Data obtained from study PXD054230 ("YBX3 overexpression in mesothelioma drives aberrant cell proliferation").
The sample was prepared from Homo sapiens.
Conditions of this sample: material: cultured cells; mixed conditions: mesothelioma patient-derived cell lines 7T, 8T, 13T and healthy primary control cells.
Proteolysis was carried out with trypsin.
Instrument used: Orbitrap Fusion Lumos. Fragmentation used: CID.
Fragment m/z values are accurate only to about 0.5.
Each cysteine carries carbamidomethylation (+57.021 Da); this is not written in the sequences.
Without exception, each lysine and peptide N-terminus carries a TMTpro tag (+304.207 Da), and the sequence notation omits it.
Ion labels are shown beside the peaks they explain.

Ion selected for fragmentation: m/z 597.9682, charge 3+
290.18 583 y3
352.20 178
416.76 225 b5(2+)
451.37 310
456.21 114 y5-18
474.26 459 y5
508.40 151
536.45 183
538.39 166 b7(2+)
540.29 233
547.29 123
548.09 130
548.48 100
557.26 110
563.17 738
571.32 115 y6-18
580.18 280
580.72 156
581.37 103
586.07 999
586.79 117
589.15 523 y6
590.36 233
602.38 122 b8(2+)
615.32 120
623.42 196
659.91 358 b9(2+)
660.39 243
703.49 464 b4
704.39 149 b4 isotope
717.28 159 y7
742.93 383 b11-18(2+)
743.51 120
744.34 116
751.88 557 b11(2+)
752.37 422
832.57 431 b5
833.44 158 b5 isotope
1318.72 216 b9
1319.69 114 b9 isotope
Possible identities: {"ATLLEDQQDPSPSS": "near certain"}
Modifications: only the fixed ones
Monoisotopic mass: 1790.8859 Da
Error: -1.7 ppm
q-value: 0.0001
Organism: Homo sapiens
Order taken from the database: A1-L4, D6-Q7, P10-S11, P12-S14